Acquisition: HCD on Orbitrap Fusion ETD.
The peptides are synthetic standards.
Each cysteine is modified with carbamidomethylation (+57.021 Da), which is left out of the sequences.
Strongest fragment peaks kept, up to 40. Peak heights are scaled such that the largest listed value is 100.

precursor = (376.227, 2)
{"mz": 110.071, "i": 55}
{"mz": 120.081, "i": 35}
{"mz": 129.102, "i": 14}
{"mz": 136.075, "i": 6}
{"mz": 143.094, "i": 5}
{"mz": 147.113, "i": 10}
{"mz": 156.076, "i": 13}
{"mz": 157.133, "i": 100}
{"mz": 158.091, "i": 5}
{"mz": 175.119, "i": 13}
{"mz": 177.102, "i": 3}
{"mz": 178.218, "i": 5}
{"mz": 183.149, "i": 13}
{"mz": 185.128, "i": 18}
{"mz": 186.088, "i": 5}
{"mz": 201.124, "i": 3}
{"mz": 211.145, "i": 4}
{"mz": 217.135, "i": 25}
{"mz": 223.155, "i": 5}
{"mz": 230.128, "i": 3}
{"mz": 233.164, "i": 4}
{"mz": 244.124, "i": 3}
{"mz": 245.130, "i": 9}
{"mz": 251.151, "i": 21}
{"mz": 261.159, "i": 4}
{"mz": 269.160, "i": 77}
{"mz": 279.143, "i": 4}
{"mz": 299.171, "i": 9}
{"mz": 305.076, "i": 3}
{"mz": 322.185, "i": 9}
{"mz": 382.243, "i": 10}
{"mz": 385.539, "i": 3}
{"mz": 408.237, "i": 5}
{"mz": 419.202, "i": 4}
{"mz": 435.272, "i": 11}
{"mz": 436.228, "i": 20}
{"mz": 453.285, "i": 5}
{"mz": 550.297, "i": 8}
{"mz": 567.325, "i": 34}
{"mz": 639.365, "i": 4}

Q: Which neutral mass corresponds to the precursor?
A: The neutral mass is 750.439 Da, from (m/z − 1.00728) × 2.

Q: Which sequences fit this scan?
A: ALNALHL
Probability: 0.85
Lower-ranked matches: ALNHLAL, 0.10
More than one sequence is compatible with the scan.

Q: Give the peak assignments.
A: 269.16: y2 +HL | 382.24: y3 +L | 453.29: y4 +A | 567.33: y5 +N | 185.13: b2 +AL | 299.17: b3 +N | 251.15: y2-H2O | 435.27: y4-H2O | 550.30: y5-NH3 | 157.13: a2 | 158.09: NA-CO internal | 186.09: NA internal | 322.19: ALH internal | 436.23: NALH internal | 110.07: Imm-H